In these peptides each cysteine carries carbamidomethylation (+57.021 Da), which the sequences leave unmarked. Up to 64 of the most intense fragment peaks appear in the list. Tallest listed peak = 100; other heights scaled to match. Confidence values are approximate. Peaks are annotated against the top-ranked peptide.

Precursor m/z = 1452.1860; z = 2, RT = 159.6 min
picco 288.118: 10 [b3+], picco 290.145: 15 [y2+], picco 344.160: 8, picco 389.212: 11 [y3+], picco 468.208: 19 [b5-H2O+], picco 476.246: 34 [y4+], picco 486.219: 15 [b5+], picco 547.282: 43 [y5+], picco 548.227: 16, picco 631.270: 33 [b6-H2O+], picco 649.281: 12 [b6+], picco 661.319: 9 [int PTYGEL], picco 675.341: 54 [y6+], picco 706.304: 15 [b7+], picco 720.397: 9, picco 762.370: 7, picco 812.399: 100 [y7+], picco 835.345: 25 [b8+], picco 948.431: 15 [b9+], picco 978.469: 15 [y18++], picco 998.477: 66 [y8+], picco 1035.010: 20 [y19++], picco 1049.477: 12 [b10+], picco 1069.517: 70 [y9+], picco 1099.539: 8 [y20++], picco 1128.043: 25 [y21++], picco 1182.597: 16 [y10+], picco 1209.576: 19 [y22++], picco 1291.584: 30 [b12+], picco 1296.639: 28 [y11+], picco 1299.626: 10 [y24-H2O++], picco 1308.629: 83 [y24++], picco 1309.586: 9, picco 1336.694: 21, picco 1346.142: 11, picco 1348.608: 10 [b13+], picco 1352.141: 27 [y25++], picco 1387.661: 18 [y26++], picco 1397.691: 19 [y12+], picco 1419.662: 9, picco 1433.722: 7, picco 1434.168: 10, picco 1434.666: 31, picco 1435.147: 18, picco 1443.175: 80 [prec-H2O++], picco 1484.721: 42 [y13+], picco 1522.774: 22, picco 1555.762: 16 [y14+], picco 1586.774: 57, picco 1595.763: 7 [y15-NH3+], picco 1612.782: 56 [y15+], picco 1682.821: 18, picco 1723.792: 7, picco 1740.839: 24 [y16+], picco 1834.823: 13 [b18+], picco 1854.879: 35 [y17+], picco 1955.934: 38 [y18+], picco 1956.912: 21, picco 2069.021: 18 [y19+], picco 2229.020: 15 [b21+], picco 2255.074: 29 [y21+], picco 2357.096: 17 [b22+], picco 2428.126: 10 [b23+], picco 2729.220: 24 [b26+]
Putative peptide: (+42.01)-SASPTYGELTNQGASTNIAWHQASVDR
Assignment confidence: 99%
Alternative assignments: none in contention
PTMs: acetylation on the N-terminus; Formula: C123H187N37O45; Theoretical neutral mass: 2902.3482 Da; Precursor mass error: +3.2 ppm; Share of listed intensity explained: 82%; Neutral mass: 2902.357 Da; Order not fixed by the main ion series: P4-T5

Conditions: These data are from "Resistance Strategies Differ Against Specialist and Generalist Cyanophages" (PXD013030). Sample details: organism: Synechococcus; treatment: cyanophage infection. Cleaved with trypsin. The instrument was Q Exactive, and the fragmentation method was HCD.